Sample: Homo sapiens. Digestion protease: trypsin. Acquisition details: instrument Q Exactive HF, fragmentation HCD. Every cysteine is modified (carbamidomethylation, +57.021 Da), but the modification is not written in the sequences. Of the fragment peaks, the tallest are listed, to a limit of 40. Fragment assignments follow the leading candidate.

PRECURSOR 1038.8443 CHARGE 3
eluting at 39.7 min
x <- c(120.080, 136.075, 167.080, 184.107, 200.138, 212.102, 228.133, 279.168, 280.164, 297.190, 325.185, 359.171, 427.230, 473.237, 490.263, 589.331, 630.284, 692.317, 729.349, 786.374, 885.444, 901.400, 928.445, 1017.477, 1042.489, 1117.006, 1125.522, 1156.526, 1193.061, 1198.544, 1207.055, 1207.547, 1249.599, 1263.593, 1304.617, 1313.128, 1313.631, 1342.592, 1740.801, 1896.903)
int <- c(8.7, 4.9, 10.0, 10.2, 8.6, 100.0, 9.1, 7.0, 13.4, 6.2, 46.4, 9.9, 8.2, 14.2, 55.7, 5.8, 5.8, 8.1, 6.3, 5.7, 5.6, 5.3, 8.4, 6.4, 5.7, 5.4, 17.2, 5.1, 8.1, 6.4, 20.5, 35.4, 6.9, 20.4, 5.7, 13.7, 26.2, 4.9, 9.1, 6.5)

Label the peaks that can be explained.
y2 at 279.168; y4 at 490.263; y5 at 589.331; b3 at 359.171; b5 at 692.317; b7 at 928.445; b8 at 1042.489; b9 at 1156.526; b11 at 1342.592; b15 at 1740.801; b17 at 1896.903; b18^2 at 1017.477; b20^2 at 1125.522; b21^2 at 1207.055; b22^2 at 1263.593; b23^2 at 1313.128; y4-NH3 at 473.237; b20-NH3^2 at 1117.006; b21-NH3^2 at 1198.544; b23-NH3^2 at 1304.617; int. PN-CO at 184.107; int. NL-CO at 200.138; int. PN at 212.102; int. NL at 228.133; int. PNL at 325.185; F immonium at 120.080; Y immonium at 136.075; b21^2 iso1 at 1207.547; b23^2 iso1 at 1313.631

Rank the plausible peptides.
VVCWFVHNNGEGLIDGVHTDYIVPNLF - 99%

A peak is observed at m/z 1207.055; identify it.
m/z 1207.055 represents b21^2, namely the first 21 residues (VVCWFVHNNGEGLIDGVHTDY), charge 2+.

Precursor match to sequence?
The calculated value is m/z 1038.8429, and the resulting error is +1.3 ppm.